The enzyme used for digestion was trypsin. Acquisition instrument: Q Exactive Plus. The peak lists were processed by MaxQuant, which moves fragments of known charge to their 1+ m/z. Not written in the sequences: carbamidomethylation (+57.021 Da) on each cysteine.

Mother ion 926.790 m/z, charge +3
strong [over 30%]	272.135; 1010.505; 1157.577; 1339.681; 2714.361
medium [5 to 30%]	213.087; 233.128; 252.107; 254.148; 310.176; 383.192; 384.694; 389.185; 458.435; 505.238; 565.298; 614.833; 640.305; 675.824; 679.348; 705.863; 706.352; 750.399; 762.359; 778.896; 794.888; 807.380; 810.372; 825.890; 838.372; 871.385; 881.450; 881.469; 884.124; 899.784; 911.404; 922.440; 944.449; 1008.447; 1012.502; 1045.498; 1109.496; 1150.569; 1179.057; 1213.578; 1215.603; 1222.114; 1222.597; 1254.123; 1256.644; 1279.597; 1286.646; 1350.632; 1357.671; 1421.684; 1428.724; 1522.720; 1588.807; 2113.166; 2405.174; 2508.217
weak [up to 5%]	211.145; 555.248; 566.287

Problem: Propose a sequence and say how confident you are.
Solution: RDHM[Oxidation]VLLEFVTAAGITHGM[Oxidation]DELYK
Match confidence: near certain, 99%

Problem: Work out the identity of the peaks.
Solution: 310.18 -> y2 | 871.39 -> y7 | 1008.45 -> y8 | 1109.50 -> y9 | 555.25 -> y9^2 | 1222.60 -> y10 | 1279.60 -> y11 | 640.31 -> y11^2 | 1350.63 -> y12 | 675.82 -> y12^2 | 1421.68 -> y13 | 1522.72 -> y14 | 1254.12 -> y22^2 | 272.14 -> b2 | 384.69 -> b6^2 | 881.47 -> b7 | 1010.51 -> b8 | 1157.58 -> b9 | 1256.64 -> b10 | 1357.67 -> b11 | 679.35 -> b11^2 | 1428.72 -> b12 | 750.40 -> b13^2 | 778.90 -> b14^2 | 944.45 -> y8-CH4SO | 1045.50 -> y9-CH4SO | 1215.60 -> y11-CH4SO | 1222.11 -> y22-CH4SO^2 | 1339.68 -> b11-H2O | 705.86 -> b12-H2O^2 | 706.35 -> b12-NH3^2

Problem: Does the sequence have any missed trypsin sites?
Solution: Cleavage did not occur after R1; the total is 1.

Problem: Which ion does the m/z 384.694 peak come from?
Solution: m/z 384.694 is labelled b6^2, which refers to the first 6 residues (RDHMVL), charge 2+.

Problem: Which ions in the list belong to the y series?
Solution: y2, y7, y8, y9, y10, y11, y12, y13, y14 and y22.